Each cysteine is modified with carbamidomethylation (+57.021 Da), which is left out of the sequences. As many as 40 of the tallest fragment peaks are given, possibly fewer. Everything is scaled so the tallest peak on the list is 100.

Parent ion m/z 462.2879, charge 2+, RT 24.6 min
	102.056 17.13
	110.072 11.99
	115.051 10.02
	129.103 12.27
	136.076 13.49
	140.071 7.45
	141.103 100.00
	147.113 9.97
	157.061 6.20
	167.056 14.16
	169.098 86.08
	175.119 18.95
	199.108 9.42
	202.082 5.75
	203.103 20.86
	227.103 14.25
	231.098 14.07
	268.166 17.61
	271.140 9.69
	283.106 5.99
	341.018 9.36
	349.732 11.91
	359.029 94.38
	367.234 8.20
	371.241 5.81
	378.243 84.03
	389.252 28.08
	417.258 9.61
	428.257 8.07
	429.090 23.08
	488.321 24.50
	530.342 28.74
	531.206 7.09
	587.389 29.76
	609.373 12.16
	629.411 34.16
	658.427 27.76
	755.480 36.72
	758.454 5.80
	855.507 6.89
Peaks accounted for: 141.10 a2, 169.10 b2, 378.24 y6^2+, 755.48 y6, 587.39 y4, 389.25 y2, 658.43 y5, 488.32 y3, 268.17 PAV internal, 129.10 y1-H2O, 609.37 PAVVK[GG] internal, 147.11 y1, 367.23 PAVV internal, 371.24 y2-H2O
Top hit: PAPAVVK[GG]K [99%]
Mods: a diglycine remnant of ubiquitin on K7; Calculated monoisotopic mass: 922.5600 Da; Intensity explained: 54%; Cleavages seen: 6 of 7; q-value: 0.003; Measured neutral mass: 922.561 Da; Peptide ends: one end was not made by the enzyme; Order not fixed by the main ion series: P1-A2

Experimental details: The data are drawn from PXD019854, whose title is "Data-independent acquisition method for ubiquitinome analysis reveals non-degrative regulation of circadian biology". The sample under study is from Homo sapiens. Conditions of this sample: strain: U2OS; material: cells; treatment: MG132 (proteasome inhibitor); dose: 10 µM; time: 4 h; medium: DMEM with 10% fetal bovine serum; extract: diGly (K-ε-GG) antibody enrichment; fraction: pool P2. For digestion, trypsin was used. Instrument: Q Exactive; fragmentation: HCD.